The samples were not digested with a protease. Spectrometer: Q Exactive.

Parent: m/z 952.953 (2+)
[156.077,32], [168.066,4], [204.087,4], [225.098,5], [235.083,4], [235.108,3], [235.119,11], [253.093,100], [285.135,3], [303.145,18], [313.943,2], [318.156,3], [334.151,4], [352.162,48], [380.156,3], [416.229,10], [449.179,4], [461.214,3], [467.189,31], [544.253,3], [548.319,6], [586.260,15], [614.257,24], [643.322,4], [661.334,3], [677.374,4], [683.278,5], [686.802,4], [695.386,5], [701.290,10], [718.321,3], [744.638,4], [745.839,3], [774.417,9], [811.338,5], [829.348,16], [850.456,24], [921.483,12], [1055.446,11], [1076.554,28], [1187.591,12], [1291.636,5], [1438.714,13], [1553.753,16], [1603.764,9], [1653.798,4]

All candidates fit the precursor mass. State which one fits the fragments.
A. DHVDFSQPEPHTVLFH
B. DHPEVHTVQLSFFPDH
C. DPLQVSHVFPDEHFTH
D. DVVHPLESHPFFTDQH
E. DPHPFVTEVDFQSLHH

Answer: A

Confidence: 99%
Interpreted peaks: [(156.077, "y1"), (303.145, "y2"), (416.229, "y3"), (850.456, "y7"), (1076.554, "y9"), (1291.636, "y11"), (1438.714, "y12"), (1553.753, "y13"), (253.093, "b2"), (352.162, "b3"), (467.189, "b4"), (614.257, "b5"), (701.290, "b6"), (829.348, "b7"), (1055.446, "b9"), (285.135, "y2-H2O"), (1187.591, "y10-NH3"), (235.083, "b2-H2O"), (334.151, "b3-H2O"), (449.179, "b4-H2O"), (683.278, "b6-H2O"), (811.338, "b7-H2O"), (686.802, "b12-H2O²⁺"), (225.098, "a2"), (586.260, "a5"), (235.108, "int FS"), (235.119, "int PH"), (461.214, "int PEPH"), (548.319, "int PHTVL"), (661.334, "int PEPHTV"), (695.386, "int PHTVLF")]